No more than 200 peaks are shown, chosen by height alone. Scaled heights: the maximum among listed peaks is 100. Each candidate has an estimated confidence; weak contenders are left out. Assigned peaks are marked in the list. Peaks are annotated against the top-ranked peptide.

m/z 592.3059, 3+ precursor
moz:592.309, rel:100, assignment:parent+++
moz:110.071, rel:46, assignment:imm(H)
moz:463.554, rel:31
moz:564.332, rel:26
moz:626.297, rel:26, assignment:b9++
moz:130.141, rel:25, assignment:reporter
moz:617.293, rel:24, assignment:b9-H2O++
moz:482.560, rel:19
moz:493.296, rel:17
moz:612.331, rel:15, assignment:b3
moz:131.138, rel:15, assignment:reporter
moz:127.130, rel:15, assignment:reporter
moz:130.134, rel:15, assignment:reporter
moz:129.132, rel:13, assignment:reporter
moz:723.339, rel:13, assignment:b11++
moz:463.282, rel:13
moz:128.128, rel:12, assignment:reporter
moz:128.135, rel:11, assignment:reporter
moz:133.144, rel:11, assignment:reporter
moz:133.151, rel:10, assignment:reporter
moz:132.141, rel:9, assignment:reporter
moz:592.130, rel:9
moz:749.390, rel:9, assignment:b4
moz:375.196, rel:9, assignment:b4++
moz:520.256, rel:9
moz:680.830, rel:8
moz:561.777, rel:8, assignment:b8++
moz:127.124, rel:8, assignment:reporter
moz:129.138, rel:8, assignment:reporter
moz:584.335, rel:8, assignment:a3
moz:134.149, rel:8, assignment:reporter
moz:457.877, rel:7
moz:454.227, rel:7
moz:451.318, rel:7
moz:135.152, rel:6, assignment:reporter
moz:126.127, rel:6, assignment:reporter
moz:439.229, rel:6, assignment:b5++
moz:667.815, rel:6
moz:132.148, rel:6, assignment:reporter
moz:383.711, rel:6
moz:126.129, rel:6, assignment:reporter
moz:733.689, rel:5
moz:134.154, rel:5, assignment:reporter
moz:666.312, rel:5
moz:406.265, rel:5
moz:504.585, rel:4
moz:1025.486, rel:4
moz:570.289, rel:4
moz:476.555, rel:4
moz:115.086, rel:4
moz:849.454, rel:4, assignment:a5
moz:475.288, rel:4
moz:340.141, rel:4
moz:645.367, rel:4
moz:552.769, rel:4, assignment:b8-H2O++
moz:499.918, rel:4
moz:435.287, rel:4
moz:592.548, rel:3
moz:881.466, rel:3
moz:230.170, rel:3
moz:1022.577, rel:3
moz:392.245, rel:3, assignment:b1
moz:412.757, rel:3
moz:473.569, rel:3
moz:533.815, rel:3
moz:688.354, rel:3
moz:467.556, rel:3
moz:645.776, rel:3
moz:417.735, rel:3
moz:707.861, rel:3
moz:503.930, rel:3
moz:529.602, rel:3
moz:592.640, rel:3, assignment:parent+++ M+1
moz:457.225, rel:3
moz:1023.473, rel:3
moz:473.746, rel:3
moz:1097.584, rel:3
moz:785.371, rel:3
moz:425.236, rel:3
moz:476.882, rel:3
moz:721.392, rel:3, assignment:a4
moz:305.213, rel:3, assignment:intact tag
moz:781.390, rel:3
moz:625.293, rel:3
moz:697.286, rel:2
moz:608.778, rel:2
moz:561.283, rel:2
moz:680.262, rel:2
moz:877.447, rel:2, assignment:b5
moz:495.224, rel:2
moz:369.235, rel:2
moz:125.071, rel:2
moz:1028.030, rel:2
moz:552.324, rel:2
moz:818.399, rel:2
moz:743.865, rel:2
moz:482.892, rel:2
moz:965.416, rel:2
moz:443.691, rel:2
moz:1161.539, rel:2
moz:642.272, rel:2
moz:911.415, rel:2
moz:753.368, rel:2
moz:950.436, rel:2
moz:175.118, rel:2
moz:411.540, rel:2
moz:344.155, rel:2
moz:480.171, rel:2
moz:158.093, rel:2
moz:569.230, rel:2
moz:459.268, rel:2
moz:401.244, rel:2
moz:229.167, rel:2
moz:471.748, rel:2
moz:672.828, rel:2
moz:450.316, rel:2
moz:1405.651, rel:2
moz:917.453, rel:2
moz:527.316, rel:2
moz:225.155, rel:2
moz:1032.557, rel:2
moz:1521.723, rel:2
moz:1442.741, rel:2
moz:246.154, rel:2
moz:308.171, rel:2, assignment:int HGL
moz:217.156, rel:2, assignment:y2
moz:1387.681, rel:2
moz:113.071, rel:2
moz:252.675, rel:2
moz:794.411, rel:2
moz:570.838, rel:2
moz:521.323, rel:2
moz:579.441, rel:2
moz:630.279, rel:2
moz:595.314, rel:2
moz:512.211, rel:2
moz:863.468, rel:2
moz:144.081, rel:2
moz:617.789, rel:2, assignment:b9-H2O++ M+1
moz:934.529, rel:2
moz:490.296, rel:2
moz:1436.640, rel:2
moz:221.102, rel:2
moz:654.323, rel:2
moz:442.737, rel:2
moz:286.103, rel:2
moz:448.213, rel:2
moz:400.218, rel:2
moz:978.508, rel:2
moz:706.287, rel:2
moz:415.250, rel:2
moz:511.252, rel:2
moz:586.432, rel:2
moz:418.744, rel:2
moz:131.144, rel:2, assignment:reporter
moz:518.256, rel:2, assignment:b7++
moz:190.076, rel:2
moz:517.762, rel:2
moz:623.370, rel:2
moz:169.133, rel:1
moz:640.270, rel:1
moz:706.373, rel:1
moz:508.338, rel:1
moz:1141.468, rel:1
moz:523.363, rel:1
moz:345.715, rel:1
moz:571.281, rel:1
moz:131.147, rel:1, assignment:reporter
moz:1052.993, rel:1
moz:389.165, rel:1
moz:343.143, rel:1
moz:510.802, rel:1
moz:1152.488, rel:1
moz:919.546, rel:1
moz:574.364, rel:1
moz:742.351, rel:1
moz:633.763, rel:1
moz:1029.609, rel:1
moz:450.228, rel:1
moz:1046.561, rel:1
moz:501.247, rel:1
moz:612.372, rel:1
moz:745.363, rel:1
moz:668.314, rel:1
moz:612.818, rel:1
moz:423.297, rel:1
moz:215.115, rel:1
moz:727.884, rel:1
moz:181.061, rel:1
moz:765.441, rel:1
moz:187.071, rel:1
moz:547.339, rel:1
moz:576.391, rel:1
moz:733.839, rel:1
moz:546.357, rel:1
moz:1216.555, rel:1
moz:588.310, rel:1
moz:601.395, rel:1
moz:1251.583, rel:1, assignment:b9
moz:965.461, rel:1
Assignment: (+304.21)-SGYHQSASEHGLVV, probability 0.95
Elemental formula: C71[13C]7H120N20[15N]2O25; Theoretical neutral mass: 1773.8971 Da; Mass error: -0.7 ppm; Backbone bonds with an ion: 9 of 13; Protein match: S-formylglutathione hydrolase (ESD, P10768); Organism: Homo sapiens; Cleavage: one end was not made by the enzyme

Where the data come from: Species: Homo sapiens. Sample conditions: run type: fraction series; material: spinal cord tissue; extract: high-pH reversed-phase peptide fraction; fraction: 55. Digestion was done with trypsin. Instrument: Orbitrap Astral (fragmentation by HCD).